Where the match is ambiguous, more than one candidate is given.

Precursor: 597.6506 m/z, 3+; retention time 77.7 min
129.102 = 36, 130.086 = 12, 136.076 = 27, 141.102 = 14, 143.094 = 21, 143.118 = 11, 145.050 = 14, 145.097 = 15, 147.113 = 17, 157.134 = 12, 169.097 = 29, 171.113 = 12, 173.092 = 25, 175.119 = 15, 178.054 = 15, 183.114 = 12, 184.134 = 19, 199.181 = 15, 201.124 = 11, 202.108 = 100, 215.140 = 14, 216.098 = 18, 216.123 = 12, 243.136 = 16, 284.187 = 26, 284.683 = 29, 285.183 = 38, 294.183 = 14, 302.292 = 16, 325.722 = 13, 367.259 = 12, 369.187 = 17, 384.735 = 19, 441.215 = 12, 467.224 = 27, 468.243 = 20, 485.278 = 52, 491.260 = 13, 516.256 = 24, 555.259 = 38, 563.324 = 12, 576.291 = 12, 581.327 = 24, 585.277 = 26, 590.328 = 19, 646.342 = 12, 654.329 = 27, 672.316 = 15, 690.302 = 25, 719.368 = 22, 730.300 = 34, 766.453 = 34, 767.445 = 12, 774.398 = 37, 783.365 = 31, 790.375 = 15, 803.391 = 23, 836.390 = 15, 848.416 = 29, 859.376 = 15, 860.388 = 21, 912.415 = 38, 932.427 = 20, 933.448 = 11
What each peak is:
y1	147.113
y2	294.183
y3	441.215
y4	555.259
y5	654.329
y6	783.365
y7	912.415
b2	171.113
b5	485.278
b8	766.453
y1-H2O	129.102
y1-NH3	130.086
y4-CH4SO	491.260
y5-CH4SO	590.328
y7-CH4SO	848.416
b5-NH3	468.243
b6-NH3	581.327
a2	143.118
Proposed sequence: IGVTNIPAIEEVNM(+15.99)FK
Estimated probability: 99%
Calculated mass: 1789.9284 Da
Precursor error: +0.9 ppm
Share of listed intensity explained: 32%
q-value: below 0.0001
Source protein: Nascent polypeptide-associated complex subunit beta (Esi_0063_0123, D7G5C4)
Location: 48-63
Organism: Ectocarpus siliculosus
Measured neutral mass: 1789.930 Da
Order not fixed by the main ion series: I1-G2, V3-N5, I6-A8

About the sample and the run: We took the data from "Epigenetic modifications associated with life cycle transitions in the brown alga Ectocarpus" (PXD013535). The sample originates from Ectocarpus siliculosus. Recorded for this sample: strain: Ec32; material: histones from isolated nuclei; extract: acid-extracted histones, SDS-PAGE gel band, protease digest. Proteins were digested with trypsin. Instrument: Q Exactive HF-X (fragmentation by HCD).